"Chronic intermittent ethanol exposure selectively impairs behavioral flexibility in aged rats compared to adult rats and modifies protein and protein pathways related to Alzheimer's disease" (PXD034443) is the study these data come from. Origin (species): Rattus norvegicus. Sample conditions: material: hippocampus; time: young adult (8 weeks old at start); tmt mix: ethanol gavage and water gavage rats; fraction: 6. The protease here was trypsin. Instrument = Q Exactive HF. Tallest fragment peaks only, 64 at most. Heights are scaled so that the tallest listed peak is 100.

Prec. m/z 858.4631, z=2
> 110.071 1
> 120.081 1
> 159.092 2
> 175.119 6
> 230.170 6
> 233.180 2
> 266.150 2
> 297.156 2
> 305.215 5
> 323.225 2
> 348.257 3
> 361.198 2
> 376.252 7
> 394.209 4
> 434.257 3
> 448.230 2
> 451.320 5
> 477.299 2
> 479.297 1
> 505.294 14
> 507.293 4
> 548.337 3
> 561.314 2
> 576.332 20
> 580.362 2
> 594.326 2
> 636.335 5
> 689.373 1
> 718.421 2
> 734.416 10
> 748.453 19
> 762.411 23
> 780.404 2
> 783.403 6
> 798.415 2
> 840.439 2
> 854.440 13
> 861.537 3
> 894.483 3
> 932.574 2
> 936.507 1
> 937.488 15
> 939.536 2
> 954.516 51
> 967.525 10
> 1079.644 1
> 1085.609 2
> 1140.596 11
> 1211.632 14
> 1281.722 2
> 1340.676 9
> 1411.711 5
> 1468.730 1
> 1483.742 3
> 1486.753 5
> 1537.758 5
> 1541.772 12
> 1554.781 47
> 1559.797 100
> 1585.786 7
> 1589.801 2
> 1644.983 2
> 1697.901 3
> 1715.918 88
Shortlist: {"[TMTpro]-AEAWPPAQISWR": "confident"}
Chemical formula: C74[13C]7H119N19[15N]2O20
Cleavages seen: 9 of 11
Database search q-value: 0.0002
Taxon: Rattus norvegicus
Order taken from the database: P5-A7
Marked peaks: {"p": 1715.92, "y8": 954.52, "b4": 762.41, "b3": 576.33, "y8-NH3": 937.49, "y10": 1211.63, "b2": 505.29, "y9": 1140.60, "a4": 734.42, "y11": 1340.68, "b1": 376.25, "y1": 175.12, "cleaved tag": 305.22, "int PPAQ": 394.21, "int PPAQI": 507.29, "a1": 348.26, "a3": 548.34, "int PPAQIS": 594.33, "immonium W": 159.09, "y3": 448.23, "int PPA": 266.15, "a2": 477.30, "y7-NH3": 840.44, "int PAQ": 297.16, "y2": 361.20, "y4": 561.31, "y5": 689.37, "y8-H2O": 936.51}